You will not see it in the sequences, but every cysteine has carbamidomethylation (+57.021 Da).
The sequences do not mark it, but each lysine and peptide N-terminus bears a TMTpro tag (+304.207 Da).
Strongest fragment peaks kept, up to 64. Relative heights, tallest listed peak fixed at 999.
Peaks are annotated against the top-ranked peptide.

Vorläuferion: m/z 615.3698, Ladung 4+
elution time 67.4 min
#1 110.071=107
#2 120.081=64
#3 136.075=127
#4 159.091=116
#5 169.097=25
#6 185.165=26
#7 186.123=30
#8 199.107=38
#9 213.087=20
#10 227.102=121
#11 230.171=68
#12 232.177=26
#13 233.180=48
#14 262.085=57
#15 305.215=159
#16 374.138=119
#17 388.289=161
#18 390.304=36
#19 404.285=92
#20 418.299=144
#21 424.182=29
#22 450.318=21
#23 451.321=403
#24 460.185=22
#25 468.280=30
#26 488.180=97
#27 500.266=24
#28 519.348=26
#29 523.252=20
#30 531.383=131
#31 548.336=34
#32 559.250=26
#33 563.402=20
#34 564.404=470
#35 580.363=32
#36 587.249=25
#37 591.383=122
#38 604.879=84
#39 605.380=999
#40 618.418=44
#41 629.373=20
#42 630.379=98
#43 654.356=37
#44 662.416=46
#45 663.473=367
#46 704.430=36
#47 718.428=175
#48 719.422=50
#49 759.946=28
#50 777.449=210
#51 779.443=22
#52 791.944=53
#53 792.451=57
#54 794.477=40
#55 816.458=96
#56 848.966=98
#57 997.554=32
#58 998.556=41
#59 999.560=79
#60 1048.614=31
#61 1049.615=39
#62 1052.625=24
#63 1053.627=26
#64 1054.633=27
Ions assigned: y1+ +K 451.321, y2+ +L 564.404, y3+ +V 663.473, b1+ +I 418.299, b2+ +L 531.383, b4+ +MD 777.449, b5++ +K 605.380, b7++ +PE 718.428, b8++ +M[Oxidation] 791.944, b9++ +N 848.966, a1+ 390.304, internal PE-CO 199.107, internal PE 227.102, internal M[Oxidation]N 262.085, internal PEM[Oxidation] 374.138, internal PEM[Oxidation]N 488.180, internal DK 548.336, internal PEM[Oxidation]NV 587.249, intact tag 305.215, b8++ 13C 792.451
Interpretation: ILMDKPEM[Oxidation]NVVLK (99%)
Modifications: oxidation on M8; Formula: C92[13C]21H195N19[15N]6O29S2; Error: -0.8 ppm; Explained intensity: 64%; Cleavages seen: 10 of 12; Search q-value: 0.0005; Protein: Puromycin-sensitive aminopeptidase (NPEPPS, P55786); Species: Homo sapiens; Neutral mass: 2457.450 Da; Order not shown by the fragments: M3-D4, P6-E7

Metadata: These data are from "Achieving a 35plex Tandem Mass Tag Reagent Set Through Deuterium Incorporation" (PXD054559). Species: Homo sapiens. Experimental condition: material: cells. Protein cleavage by trypsin. Ions fragmented via HCD.